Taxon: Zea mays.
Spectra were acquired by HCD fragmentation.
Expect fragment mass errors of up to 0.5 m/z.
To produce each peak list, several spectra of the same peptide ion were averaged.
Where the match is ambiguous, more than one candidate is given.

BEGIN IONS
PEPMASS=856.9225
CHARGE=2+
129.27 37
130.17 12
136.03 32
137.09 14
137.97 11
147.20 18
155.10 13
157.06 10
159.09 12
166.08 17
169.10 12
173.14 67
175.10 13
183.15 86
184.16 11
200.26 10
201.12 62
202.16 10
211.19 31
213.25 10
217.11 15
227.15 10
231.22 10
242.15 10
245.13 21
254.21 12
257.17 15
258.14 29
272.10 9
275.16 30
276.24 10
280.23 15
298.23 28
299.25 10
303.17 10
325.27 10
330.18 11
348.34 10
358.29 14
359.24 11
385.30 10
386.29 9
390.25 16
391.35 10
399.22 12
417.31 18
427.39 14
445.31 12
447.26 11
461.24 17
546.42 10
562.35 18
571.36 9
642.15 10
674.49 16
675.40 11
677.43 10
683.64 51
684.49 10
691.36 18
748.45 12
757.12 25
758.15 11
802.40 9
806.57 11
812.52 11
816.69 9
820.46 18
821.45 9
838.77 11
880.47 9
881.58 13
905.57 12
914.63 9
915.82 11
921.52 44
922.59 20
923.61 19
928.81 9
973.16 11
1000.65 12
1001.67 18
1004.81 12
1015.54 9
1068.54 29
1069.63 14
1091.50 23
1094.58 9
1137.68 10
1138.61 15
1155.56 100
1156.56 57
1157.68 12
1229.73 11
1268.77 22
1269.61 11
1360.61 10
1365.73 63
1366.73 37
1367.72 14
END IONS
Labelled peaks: 147.20 -> y1; 275.16 -> y2; 390.25 -> y3; 562.35 -> y5; 691.36 -> y6; 820.46 -> y7; 921.52 -> y8; 1068.54 -> y9; 1155.56 -> y10; 1268.77 -> y11; 1365.73 -> y12; 683.64 -> y12^2+; 757.12 -> y13^2+; 201.12 -> b2; 348.34 -> b3; 445.31 -> b4; 802.40 -> y7-H2O; 183.15 -> b2-H2O; 330.18 -> b3-H2O; 427.39 -> b4-H2O; 173.14 -> a2; 417.31 -> a4; 129.27 -> y1-H2O or y2-H2O^2+; 461.24 -> y4 or y8^2+; 821.45 -> y7 isotope; 922.59 -> y8 isotope; 1069.63 -> y9 isotope; 1156.56 -> y10 isotope; 1269.61 -> y11 isotope; 1366.73 -> y12 isotope
Candidates:
  SLFPISFTEETADQK (confidence 0.99)
Calculated mass: 1711.8305 Da
Order not shown by the fragments: S1-L2, T11-A12